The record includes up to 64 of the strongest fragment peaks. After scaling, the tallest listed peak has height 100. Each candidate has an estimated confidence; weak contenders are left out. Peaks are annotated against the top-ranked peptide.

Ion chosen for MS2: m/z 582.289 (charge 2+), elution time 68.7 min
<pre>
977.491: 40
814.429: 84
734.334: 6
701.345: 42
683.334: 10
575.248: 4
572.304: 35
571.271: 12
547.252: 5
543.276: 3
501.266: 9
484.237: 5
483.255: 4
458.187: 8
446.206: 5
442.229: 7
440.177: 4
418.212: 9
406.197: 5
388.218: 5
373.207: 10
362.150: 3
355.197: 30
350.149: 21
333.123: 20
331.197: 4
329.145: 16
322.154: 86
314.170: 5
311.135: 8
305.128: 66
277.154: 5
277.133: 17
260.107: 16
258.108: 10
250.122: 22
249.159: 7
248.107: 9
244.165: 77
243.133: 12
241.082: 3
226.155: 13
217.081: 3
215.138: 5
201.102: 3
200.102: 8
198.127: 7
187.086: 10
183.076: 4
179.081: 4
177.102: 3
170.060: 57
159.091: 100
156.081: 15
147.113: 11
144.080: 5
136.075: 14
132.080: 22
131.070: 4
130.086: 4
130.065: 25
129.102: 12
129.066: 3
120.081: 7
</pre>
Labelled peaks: 129.102 = y1-H2O | 130.086 = y1-NH3 | 136.075 = imm. Y | 147.113 = y1 | 159.091 = imm. W | 200.102 = AQ internal | 215.138 = LE-CO internal | 226.155 = y2-H2O | 243.133 = LE internal | 244.165 = y2 | 249.159 = YL-CO internal | 258.108 = QE internal | 277.154 = YL internal | 311.135 = EAQ-H2O internal | 314.170 = LEA internal | 322.154 = a2 | 329.145 = EAQ internal | 350.149 = b2 | 355.197 = y3-H2O | 373.207 = y3 | 406.197 = YLE internal | 442.229 = LEAQ internal | 458.187 = EAQE internal | 483.255 = y4-H2O | 484.237 = y4-NH3 | 501.266 = y4 | 572.304 = y5 | 683.334 = y6-H2O | 701.345 = y6 | 814.429 = y7 | 977.491 = y8
Candidate: WYLEAQEPK (confident)
Molecular formula: C55H78N12O16 | Monoisotopic mass: 1162.5659 Da | Backbone bonds with an ion: 8 of 8 | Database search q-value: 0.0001 | Protein's organism: Marchantia polymorpha | Neutral mass: 1162.563 Da | Order not shown by the fragments: none

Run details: The sample was sourced from Marchantia polymorpha. The peptides come from proteins digested with trypsin. Acquisition: HCD on Orbitrap Exploris 480.